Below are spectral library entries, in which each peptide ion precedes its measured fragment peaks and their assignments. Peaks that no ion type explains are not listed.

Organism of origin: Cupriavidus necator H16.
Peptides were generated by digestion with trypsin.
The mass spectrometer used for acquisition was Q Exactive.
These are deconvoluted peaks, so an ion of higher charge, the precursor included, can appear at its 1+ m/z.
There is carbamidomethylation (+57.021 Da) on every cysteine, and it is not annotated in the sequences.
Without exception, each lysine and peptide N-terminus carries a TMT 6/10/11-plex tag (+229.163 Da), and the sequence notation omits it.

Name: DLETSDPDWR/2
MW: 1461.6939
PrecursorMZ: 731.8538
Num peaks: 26
102.056 2 Imm-E
112.088 6 Imm-R-17
157.109 1 y1-18
158.093 5 y1-17
159.092 10 Imm-W
175.120 22 y1
213.088 4 internal DP
230.172 34 intact tag
344.174 8 y2-17
345.199 15 b1
361.200 100 y2
430.287 3 a2
458.283 6 b2
556.252 4 y4-17
559.331 3 a3
573.280 31 y4
587.326 11 b3
670.360 1 b4-18
688.374 5 b4
723.346 1 precursor-17(2+)
775.404 4 b5
872.419 4 b6-18
876.380 1 y7
890.433 38 b6
1102.513 11 b8
1118.509 2 y9
Confidence: 99%

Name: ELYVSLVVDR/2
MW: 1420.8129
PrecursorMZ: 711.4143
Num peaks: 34
102.056 3 Imm-E
112.088 5 Imm-R-17
136.076 10 Imm-Y
157.110 2 y1-18
158.093 9 y1-17
175.120 60 y1
230.171 36 intact tag
273.121 6 y2-17
282.184 2 internal VSL-18
290.148 3 y2
300.193 2 internal VSL
331.219 10 a1
359.214 26 b1
372.189 3 y3-17
389.216 2 y3
444.304 3 a2
472.299 11 b2
488.285 2 y4
607.366 3 a3
635.362 15 b3
688.403 4 y6
706.436 2 a4
734.431 9 b4
787.471 5 y7
803.453 12 b5-18
821.462 14 b5
906.549 1 a6
916.537 7 b6-18
934.546 9 b6
950.532 7 y8
1033.615 6 b7
1063.617 10 y9
1247.713 4 b9
1421.823 100 precursor
Confidence: 99%

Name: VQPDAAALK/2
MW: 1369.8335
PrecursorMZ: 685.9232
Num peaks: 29
101.072 2 Imm-Q
230.171 74 intact tag
284.125 3 internal PDA
301.245 23 a1
329.240 38 b1
355.163 2 internal PDAA
376.277 23 y1
426.200 3 internal PDAAA
429.304 7 a2
457.299 36 b2
489.361 12 y2
539.284 1 internal PDAAAL
560.398 12 y3
631.435 7 y4
669.378 15 b4
676.920 1 precursor-18(2+)
702.472 18 y5
740.416 6 b5
783.459 2 a6
811.453 7 b6
817.500 3 y6
854.494 1 a7
882.488 7 b7
914.552 29 y7
995.573 4 b8
1024.602 7 y8-18
1025.586 6 y8-17
1042.611 7 y8
1370.844 100 precursor
Confidence: 99%